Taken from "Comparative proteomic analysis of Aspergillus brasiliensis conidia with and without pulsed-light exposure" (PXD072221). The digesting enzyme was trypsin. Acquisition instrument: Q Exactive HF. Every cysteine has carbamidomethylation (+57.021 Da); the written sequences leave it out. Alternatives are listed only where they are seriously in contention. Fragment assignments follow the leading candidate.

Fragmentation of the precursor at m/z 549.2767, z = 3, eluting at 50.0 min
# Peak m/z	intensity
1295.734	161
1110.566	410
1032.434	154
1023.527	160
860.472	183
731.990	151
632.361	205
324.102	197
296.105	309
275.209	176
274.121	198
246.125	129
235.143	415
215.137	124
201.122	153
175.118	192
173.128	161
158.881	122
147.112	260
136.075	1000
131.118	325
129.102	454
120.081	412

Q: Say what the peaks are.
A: y1-18 = 129.102, Imm-Y = 136.075, y1 = 147.112, a2 = 246.125, b2 = 274.121, y2 = 275.209, int. CY-28 = 296.105, int. CY = 324.102, y5 = 632.361, y7 = 860.472, y8 = 1023.527, y9 = 1110.566

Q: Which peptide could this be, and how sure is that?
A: LCYVSYDLELDKK, very high, 99%

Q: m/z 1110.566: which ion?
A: The peak at m/z 1110.566 is the ion y9, which here means the last 9 residues (SYDLELDKK), charge 1+.

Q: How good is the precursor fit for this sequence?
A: +0.8 ppm, based on a calculated m/z of 549.2762.

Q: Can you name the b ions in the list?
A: b2.

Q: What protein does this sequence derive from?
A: Actin-related protein 2 (ASPBRDRAFT_671079, A0A1L9UPG0), residues 216 to 228.